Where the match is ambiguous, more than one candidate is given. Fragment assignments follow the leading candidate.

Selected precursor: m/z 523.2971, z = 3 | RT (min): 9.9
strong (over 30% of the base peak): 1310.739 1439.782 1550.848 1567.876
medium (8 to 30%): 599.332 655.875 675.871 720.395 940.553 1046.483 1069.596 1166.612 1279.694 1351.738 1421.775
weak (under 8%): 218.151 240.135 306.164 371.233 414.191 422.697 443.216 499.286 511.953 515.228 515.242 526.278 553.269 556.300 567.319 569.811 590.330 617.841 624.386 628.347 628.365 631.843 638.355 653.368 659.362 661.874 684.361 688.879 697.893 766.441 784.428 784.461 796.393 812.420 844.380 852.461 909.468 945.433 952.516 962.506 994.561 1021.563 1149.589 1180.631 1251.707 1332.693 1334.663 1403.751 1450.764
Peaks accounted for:
| m/z | ion |
|---|---|
| 218.15 | y2 +AK |
| 628.37 | y6 |
| 784.46 | y7 +R |
| 940.55 | y9 +GV |
| 1069.60 | y10 +E |
| 599.33 | y11²⁺ +Q |
| 1310.74 | y12 +I |
| 655.88 | y12²⁺ |
| 1439.78 | y13 +E |
| 720.40 | y13²⁺ |
| 499.29 | b4 |
| 1166.61 | b10 |
| 1279.69 | b11 +L |
| 675.87 | b12²⁺ +A |
| 1421.78 | b13 +A |
| 1180.63 | y11-NH3 |
| 590.33 | y11-H2O²⁺ |
| 240.14 | b2-H2O |
| 1149.59 | b10-NH3 |
| 631.84 | b11-NH3²⁺ |
| 1403.75 | b13-H2O |
| 1251.71 | a11 |
| 1567.88 | parent |
Best hit: KEIQEGVRPELAAK
Probability: 0.99
PTMs: none
Formula: C68H118N20O22
Calculated monoisotopic mass: 1566.8730 Da
Matched intensity: 65%
Protein match: Flavodoxin-like domain-containing protein (Amuc_1804, B2UN11)
Location: 69-82
Organism: Akkermansia muciniphila
Measured neutral mass: 1566.869 Da

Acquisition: Sample from Akkermansia muciniphila ATCC BAA-835. Conditions of this sample: strain: ATCC BAA-835; treatment: monoculture; medium: BHI base medium; material: cell pellet; time: 24 h. The proteins were cleaved with trypsin. The peptides were measured on timsTOF Pro.